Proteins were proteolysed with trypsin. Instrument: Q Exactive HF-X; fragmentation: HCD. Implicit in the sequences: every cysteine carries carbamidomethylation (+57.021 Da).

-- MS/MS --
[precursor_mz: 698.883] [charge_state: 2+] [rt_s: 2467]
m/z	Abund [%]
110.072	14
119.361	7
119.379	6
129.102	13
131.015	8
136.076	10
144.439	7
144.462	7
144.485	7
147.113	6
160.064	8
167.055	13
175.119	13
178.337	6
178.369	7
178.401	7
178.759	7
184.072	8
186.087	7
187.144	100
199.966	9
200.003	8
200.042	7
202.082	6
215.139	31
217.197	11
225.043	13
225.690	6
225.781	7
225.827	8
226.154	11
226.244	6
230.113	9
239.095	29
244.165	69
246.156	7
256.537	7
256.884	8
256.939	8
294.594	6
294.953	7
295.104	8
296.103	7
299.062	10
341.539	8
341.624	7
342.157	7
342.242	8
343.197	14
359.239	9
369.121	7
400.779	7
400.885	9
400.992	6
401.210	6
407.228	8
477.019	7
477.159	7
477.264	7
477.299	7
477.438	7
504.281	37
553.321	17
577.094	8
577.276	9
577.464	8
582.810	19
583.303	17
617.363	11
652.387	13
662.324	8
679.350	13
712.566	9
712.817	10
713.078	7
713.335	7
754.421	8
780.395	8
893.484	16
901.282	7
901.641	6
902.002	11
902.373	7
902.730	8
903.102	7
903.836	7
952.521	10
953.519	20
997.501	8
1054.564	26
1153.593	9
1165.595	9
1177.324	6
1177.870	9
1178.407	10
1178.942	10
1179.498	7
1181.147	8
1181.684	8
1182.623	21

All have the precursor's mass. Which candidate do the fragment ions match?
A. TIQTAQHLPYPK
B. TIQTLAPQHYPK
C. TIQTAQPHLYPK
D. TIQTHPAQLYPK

A, i.e. TIQTAQHLPYPK. Matched b and y ion counts: 15 for A, 10 for B, 11 for C and 10 for D.

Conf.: 0.99
Assignments: a2 187.144, y2 244.165, y4 504.281, b2 215.139, y9 1054.564, y10 1182.623, y8 953.519, y10-H2O 2+ 582.810, y10-NH3 2+ 583.303, b8 893.484, b3 343.197, imm H 110.072, y1-H2O 129.102, y5 617.363, y2-H2O 226.154, imm Y 136.076, y10-NH3 1165.595, QT internal 230.113, b10 1153.593, y6 754.421, b7 780.395, y3 407.228, y8 2+ 477.264, y1 147.113